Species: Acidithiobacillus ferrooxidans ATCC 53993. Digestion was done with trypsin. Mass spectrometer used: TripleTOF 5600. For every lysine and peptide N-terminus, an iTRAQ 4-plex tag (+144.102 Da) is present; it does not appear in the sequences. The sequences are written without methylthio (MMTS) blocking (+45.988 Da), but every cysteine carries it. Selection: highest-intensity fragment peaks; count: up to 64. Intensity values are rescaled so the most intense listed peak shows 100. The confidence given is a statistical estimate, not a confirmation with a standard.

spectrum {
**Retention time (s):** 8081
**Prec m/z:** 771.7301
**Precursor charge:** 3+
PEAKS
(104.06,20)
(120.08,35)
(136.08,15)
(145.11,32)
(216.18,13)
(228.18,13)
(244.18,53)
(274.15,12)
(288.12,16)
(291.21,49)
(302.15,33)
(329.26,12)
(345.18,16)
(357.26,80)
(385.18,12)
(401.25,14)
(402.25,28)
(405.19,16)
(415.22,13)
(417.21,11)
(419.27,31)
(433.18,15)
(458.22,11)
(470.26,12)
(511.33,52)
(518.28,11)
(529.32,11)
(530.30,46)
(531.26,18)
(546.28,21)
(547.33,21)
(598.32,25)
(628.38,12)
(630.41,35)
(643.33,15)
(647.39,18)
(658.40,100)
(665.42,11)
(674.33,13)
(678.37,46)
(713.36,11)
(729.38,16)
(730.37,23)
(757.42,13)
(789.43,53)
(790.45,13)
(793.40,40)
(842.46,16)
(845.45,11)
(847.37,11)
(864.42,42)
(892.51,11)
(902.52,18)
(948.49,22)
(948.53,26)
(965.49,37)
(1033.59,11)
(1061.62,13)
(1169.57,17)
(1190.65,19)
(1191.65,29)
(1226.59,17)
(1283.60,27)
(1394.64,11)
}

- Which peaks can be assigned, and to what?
  - y1, 291.21
- y2, 419.27
- y3, 547.33
- y4, 678.37
- y5, 793.40
- y6, 864.42
- y7, 965.49
- y9, 1169.57
- y10, 1226.59
- y11, 1283.60
- b1, 244.18
- b2, 357.26
- b4, 511.33
- b5, 658.40
- b6, 789.43
- b7, 902.52
- y2-NH3, 402.25
- y3-NH3, 530.30
- y12-NH3, 1394.64
- a1, 216.18
- a5, 630.41
- internal PGFMI, 546.28
- internal PGFMIQ, 674.33
- imm. M, 104.06
- imm. F, 120.08
- tag ion, 145.11

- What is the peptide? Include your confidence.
  VIPGFMIQGGGFTADMQQK [very strong]